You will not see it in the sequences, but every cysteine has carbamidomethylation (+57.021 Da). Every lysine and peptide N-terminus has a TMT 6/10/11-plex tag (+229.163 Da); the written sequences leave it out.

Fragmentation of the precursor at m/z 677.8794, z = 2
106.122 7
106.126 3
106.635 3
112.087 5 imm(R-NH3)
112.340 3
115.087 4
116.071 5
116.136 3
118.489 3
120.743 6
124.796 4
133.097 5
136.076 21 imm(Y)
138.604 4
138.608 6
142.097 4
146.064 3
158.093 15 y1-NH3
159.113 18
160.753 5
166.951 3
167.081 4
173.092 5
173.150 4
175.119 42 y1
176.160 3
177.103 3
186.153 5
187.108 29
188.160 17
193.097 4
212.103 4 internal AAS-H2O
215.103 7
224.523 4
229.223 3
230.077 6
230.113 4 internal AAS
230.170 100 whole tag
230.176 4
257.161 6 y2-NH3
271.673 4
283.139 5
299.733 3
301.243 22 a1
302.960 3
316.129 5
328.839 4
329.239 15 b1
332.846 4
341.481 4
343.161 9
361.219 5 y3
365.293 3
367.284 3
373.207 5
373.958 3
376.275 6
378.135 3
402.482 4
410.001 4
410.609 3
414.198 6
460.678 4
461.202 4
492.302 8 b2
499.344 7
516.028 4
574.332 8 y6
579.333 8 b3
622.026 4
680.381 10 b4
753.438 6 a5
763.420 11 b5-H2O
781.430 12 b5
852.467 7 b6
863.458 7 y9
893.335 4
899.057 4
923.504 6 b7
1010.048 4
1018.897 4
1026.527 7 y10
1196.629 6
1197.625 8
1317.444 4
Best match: VYSTTAAASVR
How sure: 0.99
Other possibilities: none close
PTMs: only the fixed ones
Elemental formula: C56[13C]4H100N15[15N]O19
Calculated mass: 1353.7455 Da
Explained intensity: 50%
Cleavages seen: 9 of 10
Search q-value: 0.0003
Protein: Large ribosomal subunit protein eL43 (RpL37A, Q9VMU4)
Measured neutral mass: 1353.744 Da
Cleavage: one end was not made by the enzyme

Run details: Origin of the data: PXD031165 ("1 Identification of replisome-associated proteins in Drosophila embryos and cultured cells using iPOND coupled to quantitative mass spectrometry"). The sample is from Drosophila melanogaster. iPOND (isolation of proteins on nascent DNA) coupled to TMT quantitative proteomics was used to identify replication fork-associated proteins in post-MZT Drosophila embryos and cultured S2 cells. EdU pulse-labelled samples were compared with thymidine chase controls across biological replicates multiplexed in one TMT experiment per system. Sample conditions: material: whole embryos; time: 3-5 h after egg laying (post-MZT); extract: iPOND streptavidin pull-down of EdU-labelled nascent chromatin; multiplexed conditions: EdU pulse and thymidine chase replicates. The protease used was trypsin. Spectra were acquired by HCD fragmentation.